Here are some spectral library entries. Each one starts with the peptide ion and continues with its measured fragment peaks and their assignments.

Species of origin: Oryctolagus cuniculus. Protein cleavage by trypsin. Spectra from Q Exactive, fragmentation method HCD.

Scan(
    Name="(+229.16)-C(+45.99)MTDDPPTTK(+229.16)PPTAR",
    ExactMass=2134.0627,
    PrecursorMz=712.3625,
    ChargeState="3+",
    x=[137.300, 143.799, 175.118, 188.160, 230.170, 253.118, 264.899, 279.243, 376.705, 379.166, 427.229, 510.208, 524.280, 541.307, 547.852, 553.014, 577.349, 599.359, 599.862, 625.874, 638.880, 647.885, 671.438, 726.278, 754.464, 769.320, 790.284, 810.690, 841.307, 863.600, 993.858, 1065.608, 1078.776, 1081.398, 1137.642, 1138.642, 1140.649, 1197.712, 2156.091],
    ab=[6, 6, 26, 7, 72, 6, 6, 7, 7, 18, 8, 7, 9, 37, 8, 8, 9, 29, 32, 10, 11, 100, 9, 29, 20, 8, 11, 8, 88, 7, 9, 9, 8, 7, 9, 9, 15, 10, 10],
    label=["", "", "y1", "", "tag ion", "", "", "", "", "b1", "y4-17", "b2", "y5-17", "y5", "", "", "", "y9^2+", "y9^2+ isotope", "", "y10-18^2+", "y10^2+", "", "b4", "internal-PPTTK(+229.16)", "", "", "", "b5", "", "", "", "", "", "", "", "", "y9", ""]
)
P(correct): 0.99

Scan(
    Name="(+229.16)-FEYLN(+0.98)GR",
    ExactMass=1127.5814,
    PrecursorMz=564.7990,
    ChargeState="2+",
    x=[100.051, 100.097, 110.072, 112.087, 113.071, 115.087, 116.071, 120.081, 136.076, 145.061, 157.108, 158.092, 172.108, 173.055, 173.092, 173.150, 175.119, 186.153, 188.159, 190.119, 197.103, 198.087, 215.114, 230.170, 232.140, 248.181, 249.160, 258.120, 265.119, 277.118, 293.113, 301.162, 302.147, 312.130, 329.157, 330.141, 331.254, 347.167, 349.243, 351.165, 377.238, 393.065, 443.226, 460.251, 478.285, 486.234, 505.276, 506.281, 573.319, 623.313, 641.349, 645.296, 669.344, 754.432, 782.428, 800.440, 897.455, 899.424, 954.440, 956.451, 970.464, 972.467, 973.472, 974.471],
    ab=[4, 1, 8, 7, 2, 5, 6, 3, 7, 1, 2, 15, 3, 1, 4, 2, 19, 4, 3, 1, 2, 3, 11, 25, 100, 2, 1, 4, 1, 1, 1, 5, 2, 3, 3, 9, 1, 20, 7, 1, 9, 1, 2, 2, 7, 1, 2, 24, 1, 3, 6, 1, 17, 2, 4, 2, 9, 3, 1, 1, 2, 4, 6, 7],
    label=["", "", "", "imm. R-17", "", "", "", "imm. F", "imm. Y", "internal-N(+0.98)G-28", "y1-18", "y1-17", "", "internal-N(+0.98)G", "", "", "y1", "", "", "", "", "", "y2-17", "tag ion", "y2", "", "", "", "internal-EY-28", "", "internal-EY", "", "", "", "y3-18", "y3-17", "", "y3", "a1", "", "b1", "", "y4-17", "y4", "a2", "", "", "b2", "", "y5", "a3", "", "b3", "a4", "b4", "", "b5", "", "", "", "", "", "", ""]
)
P(correct): 0.99

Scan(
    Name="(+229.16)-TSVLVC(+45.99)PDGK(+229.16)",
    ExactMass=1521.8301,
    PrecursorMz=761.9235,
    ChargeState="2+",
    x=[100.908, 103.828, 110.072, 112.489, 122.708, 125.920, 148.902, 173.149, 174.028, 175.156, 176.159, 183.149, 183.789, 188.159, 228.940, 230.170, 248.180, 287.191, 300.191, 303.222, 318.560, 331.217, 331.255, 341.118, 346.052, 376.276, 390.254, 400.239, 418.249, 421.501, 433.297, 434.107, 439.992, 456.930, 489.323, 499.305, 517.317, 587.685, 602.409, 630.401, 637.249, 645.375, 695.935, 701.476, 703.359, 729.470, 794.376, 843.613, 878.466, 893.442, 932.057, 1006.529, 1133.048, 1365.701, 1367.704],
    ab=[3, 4, 22, 4, 3, 4, 3, 8, 4, 8, 12, 6, 4, 12, 4, 100, 6, 9, 5, 16, 4, 17, 3, 4, 4, 13, 9, 5, 45, 4, 71, 4, 4, 5, 26, 6, 50, 4, 11, 47, 4, 36, 4, 5, 4, 27, 25, 4, 12, 7, 4, 9, 4, 5, 5],
    label=["", "", "", "", "", "", "", "", "", "", "", "", "", "", "", "tag ion", "", "", "internal-SVL", "a1", "", "b1", "", "", "", "y1", "a2", "b2-18", "b2", "", "y2", "", "", "", "a3", "b3-18", "b3", "", "a4", "b4", "", "y4", "", "a5", "", "b5", "y5", "", "b6", "y6", "", "y7", "", "", ""]
)
P(correct): 0.99

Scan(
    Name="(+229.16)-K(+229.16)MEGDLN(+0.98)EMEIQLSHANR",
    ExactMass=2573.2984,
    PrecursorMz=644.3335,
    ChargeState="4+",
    x=[101.071, 102.055, 104.053, 107.359, 110.072, 123.197, 151.898, 175.119, 202.028, 208.071, 209.103, 219.541, 225.099, 229.187, 230.169, 249.132, 261.090, 292.647, 292.804, 337.493, 360.199, 389.243, 404.708, 452.769, 461.275, 497.259, 510.283, 525.718, 537.371, 559.471, 566.826, 575.338, 584.289, 623.836, 624.339, 674.862, 680.342, 688.860, 697.372, 740.883, 754.380, 804.901, 808.406, 818.901, 825.428, 1685.709, 1848.628, 1940.540],
    ab=[15, 26, 23, 6, 23, 6, 6, 18, 7, 6, 11, 6, 8, 7, 12, 10, 8, 6, 6, 6, 13, 14, 11, 7, 7, 13, 84, 6, 7, 7, 34, 10, 41, 10, 77, 17, 10, 100, 34, 8, 24, 8, 9, 27, 27, 8, 7, 7],
    label=["imm. Q", "imm. E", "imm. M", "", "imm. H", "", "", "y1", "", "", "internal-HA", "", "internal-SH", "", "tag ion", "y4^2+", "internal-ME", "y5^2+", "", "", "y3", "", "y7-17^2+", "b4^2+", "", "y4", "b5^2+", "", "", "", "b6^2+", "", "y5", "", "b7^2+", "", "y6-17", "b8^2+", "y6", "", "b9^2+", "", "y7-17", "b10^2+", "y7", "", "", ""]
)
P(correct): 0.99